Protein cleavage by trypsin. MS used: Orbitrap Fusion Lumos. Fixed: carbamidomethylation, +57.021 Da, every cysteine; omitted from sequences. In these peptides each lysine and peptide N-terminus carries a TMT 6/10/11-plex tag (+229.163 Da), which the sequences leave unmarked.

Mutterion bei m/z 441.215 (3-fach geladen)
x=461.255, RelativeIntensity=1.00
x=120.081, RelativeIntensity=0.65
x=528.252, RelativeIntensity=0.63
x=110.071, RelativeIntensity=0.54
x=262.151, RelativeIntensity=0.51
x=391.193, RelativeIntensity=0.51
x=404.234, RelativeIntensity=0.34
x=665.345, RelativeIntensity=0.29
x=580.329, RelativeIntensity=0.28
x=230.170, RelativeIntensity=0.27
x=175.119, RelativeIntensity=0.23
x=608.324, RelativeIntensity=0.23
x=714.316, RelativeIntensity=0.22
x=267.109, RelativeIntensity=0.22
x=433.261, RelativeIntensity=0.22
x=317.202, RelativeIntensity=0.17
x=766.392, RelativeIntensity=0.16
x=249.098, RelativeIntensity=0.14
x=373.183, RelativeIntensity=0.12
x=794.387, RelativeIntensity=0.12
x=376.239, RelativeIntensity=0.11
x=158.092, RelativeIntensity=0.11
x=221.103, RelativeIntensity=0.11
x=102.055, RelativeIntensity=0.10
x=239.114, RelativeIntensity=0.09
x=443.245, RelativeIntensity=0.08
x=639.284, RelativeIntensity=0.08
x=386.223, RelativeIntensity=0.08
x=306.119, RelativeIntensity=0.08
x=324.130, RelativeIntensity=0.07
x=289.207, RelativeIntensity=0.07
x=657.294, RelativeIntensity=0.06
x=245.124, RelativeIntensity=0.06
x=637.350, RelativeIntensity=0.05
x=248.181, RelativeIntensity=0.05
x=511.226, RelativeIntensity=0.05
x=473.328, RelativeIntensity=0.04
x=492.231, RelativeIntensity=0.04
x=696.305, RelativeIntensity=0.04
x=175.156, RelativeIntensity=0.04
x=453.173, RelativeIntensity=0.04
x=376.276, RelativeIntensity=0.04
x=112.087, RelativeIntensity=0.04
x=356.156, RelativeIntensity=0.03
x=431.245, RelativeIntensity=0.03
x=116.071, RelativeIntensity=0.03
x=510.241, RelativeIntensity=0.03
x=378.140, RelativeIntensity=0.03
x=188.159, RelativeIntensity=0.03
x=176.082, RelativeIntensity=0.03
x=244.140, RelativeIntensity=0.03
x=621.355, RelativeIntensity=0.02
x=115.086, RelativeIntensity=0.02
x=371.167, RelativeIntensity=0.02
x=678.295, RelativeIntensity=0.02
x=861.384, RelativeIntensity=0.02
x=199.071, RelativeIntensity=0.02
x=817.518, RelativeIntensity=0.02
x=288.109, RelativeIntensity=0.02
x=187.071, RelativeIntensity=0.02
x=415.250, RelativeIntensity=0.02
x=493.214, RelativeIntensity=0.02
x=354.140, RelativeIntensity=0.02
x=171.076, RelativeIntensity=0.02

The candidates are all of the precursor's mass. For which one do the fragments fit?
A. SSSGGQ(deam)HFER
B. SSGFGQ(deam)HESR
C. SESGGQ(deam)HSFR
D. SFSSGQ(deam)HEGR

Candidate B, SSGFGQ(deam)HESR. Number of matched b and y ions: 3 for A, 13 for B, 2 for C and 2 for D.

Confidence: 99%
Peak labels: 102.055 -> immonium E, 110.071 -> immonium H, 112.087 -> immonium R-NH3, 120.081 -> immonium F, 158.092 -> y1-NH3, 175.119 -> y1, 187.071 -> internal GQ(deam), 230.170 -> cleaved tag, 239.114 -> internal Q(deam)H-CO, 244.140 -> y2-H2O, 245.124 -> y2-NH3, 262.151 -> y2, 267.109 -> internal Q(deam)H, 289.207 -> a1, 317.202 -> b1, 324.130 -> internal GQ(deam)H, 354.140 -> internal HES, 373.183 -> y3-H2O, 376.239 -> a2, 386.223 -> b2-H2O, 391.193 -> y3, 404.234 -> b2, 433.261 -> a3, 443.245 -> b3-H2O, 453.173 -> internal GQ(deam)HE, 461.255 -> b3, 510.241 -> y4-H2O, 511.226 -> y4-NH3, 528.252 -> y4, 580.329 -> a4, 608.324 -> b4, 637.350 -> a5, 639.284 -> y5-H2O, 657.294 -> y5, 665.345 -> b5, 696.305 -> y6-H2O, 714.316 -> y6, 766.392 -> a6, 794.387 -> b6, 861.384 -> y7